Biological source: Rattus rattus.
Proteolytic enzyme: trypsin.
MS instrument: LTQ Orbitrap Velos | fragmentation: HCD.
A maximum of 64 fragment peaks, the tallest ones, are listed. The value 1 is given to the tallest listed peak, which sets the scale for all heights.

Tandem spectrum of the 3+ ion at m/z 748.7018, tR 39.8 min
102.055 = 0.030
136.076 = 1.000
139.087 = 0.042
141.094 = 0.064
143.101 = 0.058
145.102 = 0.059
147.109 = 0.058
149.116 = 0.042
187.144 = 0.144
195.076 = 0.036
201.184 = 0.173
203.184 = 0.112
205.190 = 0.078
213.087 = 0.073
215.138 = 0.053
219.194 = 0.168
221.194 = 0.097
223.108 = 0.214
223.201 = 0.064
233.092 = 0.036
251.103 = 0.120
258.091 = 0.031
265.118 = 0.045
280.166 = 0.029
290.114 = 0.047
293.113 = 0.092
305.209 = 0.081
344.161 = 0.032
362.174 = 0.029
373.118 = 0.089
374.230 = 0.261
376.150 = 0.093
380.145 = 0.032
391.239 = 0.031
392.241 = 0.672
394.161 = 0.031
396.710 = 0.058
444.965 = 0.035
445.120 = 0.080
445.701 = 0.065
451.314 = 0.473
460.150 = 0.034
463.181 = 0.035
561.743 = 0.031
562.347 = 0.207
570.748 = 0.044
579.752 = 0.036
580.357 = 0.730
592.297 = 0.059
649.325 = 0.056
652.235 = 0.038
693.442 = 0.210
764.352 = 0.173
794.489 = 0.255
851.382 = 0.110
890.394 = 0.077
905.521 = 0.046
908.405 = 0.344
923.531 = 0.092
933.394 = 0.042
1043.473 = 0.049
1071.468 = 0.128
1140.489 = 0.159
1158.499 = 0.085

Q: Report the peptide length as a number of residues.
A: The peptide is 14 residues long.

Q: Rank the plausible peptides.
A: (+304.21)-SPC(+57.02)DSGYSYETIEK(+304.21) (very strong)

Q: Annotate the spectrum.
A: 102.055 (E immonium); 136.076 (Y immonium); 187.144 (TI-CO internal); 215.138 (TI internal); 223.108 (YS-CO internal); 233.092 (YS-H2O internal); 251.103 (YS internal); 258.091 (PC(+57.02) internal); 265.118 (YE-CO internal); 293.113 (YE internal); 305.209 (cleaved tag); 373.118 (PC(+57.02)D internal); 376.150 (YET-H2O internal); 380.145 (SYE internal); 392.241 (b1); 394.161 (YET internal); 451.314 (y1); 460.150 (PC(+57.02)DS internal); 562.347 (y2-H2O); 580.357 (y2); 649.325 (b3); 693.442 (y3); 764.352 (b4); 794.489 (y4); 851.382 (b5); 890.394 (b6-H2O); 905.521 (y5-H2O); 908.405 (b6); 923.531 (y5); 1043.473 (a7); 1071.468 (b7); 1140.489 (b8-H2O); 1158.499 (b8)

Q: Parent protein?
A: Microtubule-associated protein 1B (Map1b, P15205, Rattus norvegicus), residues 1908 to 1921.

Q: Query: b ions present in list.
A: b1, b3, b4, b5, b6, b7 and b8.